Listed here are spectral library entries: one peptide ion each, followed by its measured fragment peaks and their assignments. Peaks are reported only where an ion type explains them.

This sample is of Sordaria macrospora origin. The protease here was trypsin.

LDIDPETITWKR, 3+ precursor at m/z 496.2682
515.787|999 = y8²⁺
804.471|703 = y6
1030.566|637 = y8
201.123|627 = a2
590.340|425 = y4
229.117|419 = b2
933.513|318 = y7
1012.548|288 = y8-H2O
703.426|286 = y5
227.102|224 = int(PE)
175.119|163 = y1
199.107|162 = int(PE-CO)
573.302|157 = y9²⁺
1145.593|129 = y9
915.497|120 = y7-H2O
489.291|118 = y3
328.149|109 = int(PET)
1373.701|70 = y11
310.140|60 = int(PET-H2O)
303.214|60 = y2
1258.668|54 = y10
402.736|48 = y6²⁺
344.144|47 = int(DID)
213.086|47 = int(DP)
342.128|46 = int(DPE)
467.261|45 = y7²⁺
185.092|44 = int(DP-CO)
786.453|36 = y6-H2O
443.175|30 = int(DPET)
393.736|26 = y6-H2O²⁺
457.227|26 = b4
564.299|23 = y9-H2O²⁺
Match probability: 0.99